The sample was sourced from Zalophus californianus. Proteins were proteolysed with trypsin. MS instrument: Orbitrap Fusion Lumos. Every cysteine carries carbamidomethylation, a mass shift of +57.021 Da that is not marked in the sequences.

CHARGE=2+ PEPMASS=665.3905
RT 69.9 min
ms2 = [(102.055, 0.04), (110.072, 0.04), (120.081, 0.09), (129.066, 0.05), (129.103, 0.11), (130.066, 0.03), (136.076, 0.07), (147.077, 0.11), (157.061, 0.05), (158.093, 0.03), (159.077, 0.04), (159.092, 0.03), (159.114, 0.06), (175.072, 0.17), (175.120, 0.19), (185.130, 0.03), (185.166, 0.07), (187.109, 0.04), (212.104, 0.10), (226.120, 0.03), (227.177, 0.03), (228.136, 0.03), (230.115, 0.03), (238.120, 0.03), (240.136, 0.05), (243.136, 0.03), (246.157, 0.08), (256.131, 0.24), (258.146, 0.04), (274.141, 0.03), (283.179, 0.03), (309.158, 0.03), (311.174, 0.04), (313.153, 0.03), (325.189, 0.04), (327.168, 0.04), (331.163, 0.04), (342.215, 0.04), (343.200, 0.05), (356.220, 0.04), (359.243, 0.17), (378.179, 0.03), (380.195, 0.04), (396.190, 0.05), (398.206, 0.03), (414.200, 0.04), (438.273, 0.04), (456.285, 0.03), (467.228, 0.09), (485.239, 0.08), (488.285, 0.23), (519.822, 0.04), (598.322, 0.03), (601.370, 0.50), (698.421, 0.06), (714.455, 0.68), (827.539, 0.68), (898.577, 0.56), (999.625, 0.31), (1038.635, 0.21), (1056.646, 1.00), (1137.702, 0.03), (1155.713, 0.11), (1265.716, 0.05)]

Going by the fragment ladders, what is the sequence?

The precursor at m/z 665.3905 with charge 2+ has a neutral mass of 1328.766 Da.

y series read C-terminus first; origin at water plus a proton (19.018):
y1 175.120: +156.102 = R
y2 246.157: +71.037 = A
y3 359.243: +113.086 = L/I
y4 488.285: +129.042 = E
y5 601.370: +113.085 = L/I
y6 714.455: +113.085 = L/I
y7 827.539: +113.084 = L/I
y8 898.577: +71.038 = A
y9 999.625: +101.048 = T
y10 1056.646: +57.021 = G
y11 1155.713: +99.067 = V
Step from the final y ion to the whole peptide (MH+): 174.06 = a gap consistent with S + S

Stepping through the b ions from the N-terminus, beginning from a proton (1.007):
b2 175.072: +174.065 = a gap consistent with S + S
b3 274.141: +99.069 = V
b4 331.163: +57.022 = G

Result: (174.065 Da)VGTALLLELAR, incomplete where a mass is shown. Each L may be isoleucine.

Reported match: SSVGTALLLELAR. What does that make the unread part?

SS accounts for the 174.065 gap (calc. 174.064).
Calculated mass 1328.766 Da; observed 1328.766 Da.

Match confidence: near certain, 99%
Annotated peaks:
mz,ion
102.055,E immonium
147.077,a2
157.061,b2-H2O
158.093,y1-NH3
159.077,int(GT)
159.114,int(SV-CO)
175.072,b2
175.120,y1
185.130,int(AL)
187.109,int(SV)
212.104,int(GTA-H2O)
227.177,int(LL)
230.115,int(GTA)
240.136,int(VGT-H2O)
243.136,int(LE)
246.157,y2
256.131,b3-H2O
258.146,int(VGT)
274.141,b3
313.153,b4-H2O
331.163,b4
342.215,y3-NH3
343.200,int(GTAL)
356.220,int(LLE)
359.243,y3
414.200,b5-H2O
485.239,b6-H2O
488.285,y4
519.822,y10-H2O++
598.322,b7-H2O
601.370,y5
714.455,y6
827.539,y7
898.577,y8
999.625,y9
1038.635,y10-H2O
1056.646,y10
1137.702,y11-H2O
1155.713,y11